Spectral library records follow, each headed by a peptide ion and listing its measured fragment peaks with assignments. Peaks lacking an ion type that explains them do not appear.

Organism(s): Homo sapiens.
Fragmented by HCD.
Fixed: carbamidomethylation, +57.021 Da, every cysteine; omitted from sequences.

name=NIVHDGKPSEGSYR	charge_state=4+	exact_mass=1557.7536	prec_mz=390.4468
m/z  Rel. Int.  annotation
110.072  51  Imm-H
136.076  24  Imm-Y
175.119  41  y1+
200.139  51  a2+
338.183  77  y2+
398.187  11  y7++
411.527  100  y11+++
425.214  41  y3+
444.549  45  y12+++
482.235  88  y4+
548.255  32  y10++
616.784  8  y11++
698.304  14  y6+
795.358  65  y7+
Confidence: secure